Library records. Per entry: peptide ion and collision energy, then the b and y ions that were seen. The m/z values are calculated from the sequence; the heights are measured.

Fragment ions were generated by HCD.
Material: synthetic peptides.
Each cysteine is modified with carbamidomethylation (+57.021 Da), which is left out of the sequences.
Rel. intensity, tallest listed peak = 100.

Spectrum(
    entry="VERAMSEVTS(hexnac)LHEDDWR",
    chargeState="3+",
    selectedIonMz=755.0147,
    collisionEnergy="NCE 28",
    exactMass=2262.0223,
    moz=[175.119, 361.198, 385.219, 429.180, 476.225, 485.723, 591.252, 720.295, 803.372, 857.354, 902.440, 951.923, 970.438, 1003.488],
    y=[3, 100, 1, 16, 8, 2, 5, 11, 9, 18, 6, 7, 3, 4],
    ann=["y(1)", "y(2)", "b(3)", "y(6)++", "y(3)", "y(7)++", "y(4)", "y(5)", "b(7)", "y(6)", "b(8)", "b(15)++", "y(7)", "b(9)"]
)

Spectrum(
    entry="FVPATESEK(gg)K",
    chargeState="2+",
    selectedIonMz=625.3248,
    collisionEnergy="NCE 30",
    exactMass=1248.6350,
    moz=[147.113, 247.144, 389.251, 502.256, 518.293, 605.325, 734.368, 835.416, 906.453, 1003.505],
    y=[1, 7, 4, 100, 1, 6, 4, 17, 9, 35],
    ann=["y(1)", "b(2)", "y(2)", "y(8)++", "y(3)", "y(4)", "y(5)", "y(6)", "y(7)", "y(8)"]
)

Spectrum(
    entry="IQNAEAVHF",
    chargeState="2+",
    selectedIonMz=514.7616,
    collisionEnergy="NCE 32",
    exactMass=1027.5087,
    moz=[166.086, 242.150, 303.145, 337.169, 356.193, 402.214, 427.230, 458.220, 473.251, 602.293, 673.330, 787.373, 915.432],
    y=[2, 56, 100, 1, 9, 16, 2, 4, 19, 14, 18, 61, 4],
    ann=["y(1)", "b(2)", "y(2)", "y(6)++", "b(3)", "y(3)", "b(4)", "y(8)++", "y(4)", "y(5)", "y(6)", "y(7)", "y(8)"]
)

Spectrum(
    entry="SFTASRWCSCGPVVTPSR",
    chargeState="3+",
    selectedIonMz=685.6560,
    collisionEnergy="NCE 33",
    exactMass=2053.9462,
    moz=[175.119, 235.108, 336.155, 359.204, 378.224, 460.251, 559.320, 650.326, 658.388, 755.441, 781.372, 812.462, 824.888, 836.405, 860.406, 910.930, 972.493, 996.436, 1059.525, 1083.468, 1219.556, 1243.498, 1300.520],
    y=[7, 21, 7, 16, 11, 29, 42, 6, 16, 33, 5, 28, 28, 3, 43, 100, 8, 4, 7, 4, 1, 2, 11],
    ann=["y(1)", "b(2)", "b(3)", "y(3)", "y(7)++", "y(4)", "y(5)", "b(6)", "y(6)", "y(7)", "y(13)++", "y(8)", "y(14)++", "b(7)", "y(15)++", "y(16)++", "y(9)", "b(8)", "y(10)", "b(9)", "y(11)", "b(10)", "b(11)"]
)

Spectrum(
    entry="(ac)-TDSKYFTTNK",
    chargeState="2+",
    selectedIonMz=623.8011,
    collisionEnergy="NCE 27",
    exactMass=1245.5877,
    moz=[147.113, 259.092, 261.156, 346.124, 362.203, 443.203, 451.243, 463.251, 474.219, 494.759, 552.272, 610.320, 637.283, 773.383, 784.351, 885.399, 901.478, 986.447, 988.510, 1100.490, 1103.537],
    y=[39, 6, 48, 22, 31, 1, 14, 40, 13, 100, 55, 47, 23, 70, 10, 4, 13, 3, 8, 4, 10],
    ann=["y(1)", "b(2)", "y(2)", "b(3)", "y(3)", "b(7)++", "y(7)++", "y(4)", "b(4)", "y(8)++", "y(9)++", "y(5)", "b(5)", "y(6)", "b(6)", "b(7)", "y(7)", "b(8)", "y(8)", "b(9)", "y(9)"]
)

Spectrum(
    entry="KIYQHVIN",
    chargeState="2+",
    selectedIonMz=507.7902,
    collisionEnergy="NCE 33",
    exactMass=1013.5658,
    moz=[133.061, 242.186, 246.145, 305.669, 335.687, 385.221, 441.763, 482.272, 533.308, 670.367, 769.436, 773.394, 882.520, 886.478],
    y=[37, 6, 27, 15, 63, 33, 7, 14, 10, 100, 63, 12, 2, 6],
    ann=["y(1)", "b(2)", "y(2)", "y(5)++", "b(5)++", "b(6)++", "b(7)++", "y(4)", "b(4)", "b(5)", "b(6)", "y(6)", "b(7)", "y(7)"]
)

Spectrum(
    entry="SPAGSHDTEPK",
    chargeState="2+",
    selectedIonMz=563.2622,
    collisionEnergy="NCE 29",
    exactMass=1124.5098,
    moz=[147.113, 185.092, 244.166, 256.129, 313.151, 435.701, 471.220, 474.256, 519.746, 652.269, 726.342, 813.374, 870.395, 882.359, 941.432],
    y=[15, 33, 100, 20, 9, 9, 29, 11, 57, 17, 21, 13, 45, 80, 51],
    ann=["y(1)", "b(2)", "y(2)", "b(3)", "b(4)", "y(8)++", "y(9)++", "y(4)", "y(10)++", "b(7)", "y(6)", "y(7)", "y(8)", "b(9)", "y(9)"]
)

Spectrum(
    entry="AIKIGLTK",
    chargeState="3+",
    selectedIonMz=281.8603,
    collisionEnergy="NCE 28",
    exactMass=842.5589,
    moz=[147.113, 185.128, 248.160, 330.226, 361.245, 386.768, 418.266, 483.329, 531.350, 659.445],
    y=[46, 6, 67, 22, 12, 5, 61, 7, 100, 48],
    ann=["y(1)", "b(2)", "y(2)", "y(6)++", "y(3)", "y(7)++", "y(4)", "b(5)", "y(5)", "y(6)"]
)

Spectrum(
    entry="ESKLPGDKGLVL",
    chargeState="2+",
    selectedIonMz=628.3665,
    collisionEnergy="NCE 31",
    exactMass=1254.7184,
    moz=[132.102, 217.082, 231.170, 345.177, 458.261, 513.285, 520.329, 529.371, 562.819, 701.419, 798.472, 911.556, 1025.563],
    y=[12, 5, 14, 18, 43, 5, 6, 6, 8, 5, 100, 14, 7],
    ann=["y(1)", "b(2)", "y(2)", "b(3)", "b(4)", "b(10)++", "y(10)++", "y(5)", "b(11)++", "y(7)", "y(8)", "y(9)", "b(10)"]
)

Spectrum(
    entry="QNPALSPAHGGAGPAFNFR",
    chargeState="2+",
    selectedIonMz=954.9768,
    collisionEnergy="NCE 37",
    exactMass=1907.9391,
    moz=[175.119, 243.109, 322.187, 340.162, 411.199, 436.230, 565.778, 583.299, 649.823, 693.339, 751.389, 808.410, 833.926, 879.447, 936.469, 993.490, 1130.549, 1201.586, 1298.639, 1385.671, 1498.755, 1569.792, 1666.845],
    y=[19, 28, 7, 17, 15, 8, 33, 6, 16, 11, 10, 21, 8, 7, 29, 68, 30, 12, 100, 49, 15, 7, 9],
    ann=["y(1)", "b(2)", "y(2)", "b(3)", "b(4)", "y(3)", "y(11)++", "y(4)", "y(13)++", "y(14)++", "y(6)", "y(7)", "y(17)++", "y(8)", "y(9)", "y(10)", "y(11)", "y(12)", "y(13)", "y(14)", "y(15)", "y(16)", "y(17)"]
)

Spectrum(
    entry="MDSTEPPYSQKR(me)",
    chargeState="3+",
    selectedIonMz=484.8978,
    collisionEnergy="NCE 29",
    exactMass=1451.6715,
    moz=[189.135, 247.075, 334.107, 396.722, 445.248, 509.769, 532.320, 560.293, 603.809, 661.323, 695.383, 792.436, 889.489, 1018.532],
    y=[3, 12, 2, 10, 100, 2, 5, 2, 15, 11, 5, 17, 31, 3],
    ann=["y(1)", "b(2)", "b(3)", "y(6)++", "y(7)++", "y(8)++", "y(4)", "y(9)++", "y(10)++", "y(11)++", "y(5)", "y(6)", "y(7)", "y(8)"]
)